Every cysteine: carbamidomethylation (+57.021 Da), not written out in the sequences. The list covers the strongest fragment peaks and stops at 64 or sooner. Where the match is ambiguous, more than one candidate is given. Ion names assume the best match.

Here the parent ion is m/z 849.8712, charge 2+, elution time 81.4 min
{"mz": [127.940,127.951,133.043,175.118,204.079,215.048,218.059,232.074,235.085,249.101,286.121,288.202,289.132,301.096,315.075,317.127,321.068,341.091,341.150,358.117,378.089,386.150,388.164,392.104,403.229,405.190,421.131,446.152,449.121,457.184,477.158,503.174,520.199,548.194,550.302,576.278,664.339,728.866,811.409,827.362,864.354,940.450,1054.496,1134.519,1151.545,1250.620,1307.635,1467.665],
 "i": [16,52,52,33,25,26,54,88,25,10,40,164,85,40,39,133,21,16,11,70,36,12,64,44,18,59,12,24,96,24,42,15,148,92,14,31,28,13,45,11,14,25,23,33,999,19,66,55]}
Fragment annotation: 175.118 -> y1 +R, 288.202 -> y2 +L, 403.229 -> y3 +D, 550.302 -> y4 +F, 664.339 -> y5 +N, 811.409 -> y6 +F, 940.450 -> y7 +E, 1054.496 -> y8 +N, 1151.545 -> y9 +P, 576.278 -> y9++, 1250.620 -> y10 +V, 1307.635 -> y11 +G, 1467.665 -> y12 +C, 232.074 -> b2 +AC, 392.104 -> b3 +C, 548.194 -> b5 +GV, 1134.519 -> y9-NH3, 204.079 -> a2, 520.199 -> a5, 218.059 -> CG internal, 317.127 -> CGV internal, 321.068 -> CC internal, 378.089 -> CCG internal, 477.158 -> CCGV internal, 133.043 -> C(cam) immonium
Assignment: ACCGVPNEFNFDLR, confident, 99%
Mods: only the fixed ones | Calculated monoisotopic mass: 1697.7290 Da | Precursor error: -0.7 ppm | Intensity explained: 75% | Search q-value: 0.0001 | Stretches of unproven order: A1-C2

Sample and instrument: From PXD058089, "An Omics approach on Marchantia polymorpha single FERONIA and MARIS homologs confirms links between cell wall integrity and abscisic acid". The sample under study is from Marchantia polymorpha. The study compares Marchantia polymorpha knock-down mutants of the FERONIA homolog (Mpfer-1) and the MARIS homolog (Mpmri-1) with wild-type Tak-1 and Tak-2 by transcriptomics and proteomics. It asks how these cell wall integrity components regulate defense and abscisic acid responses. Recorded for this sample: run type: fraction series; material: thallus with rhizoids; pooled conditions: Tak-1, Tak-2, Mpfer-1, Mpmri-1; extract: strong cation exchange fractionation; fraction: SCX fraction 7. The digestion used trypsin. Acquisition details: instrument Q Exactive Plus, fragmentation HCD.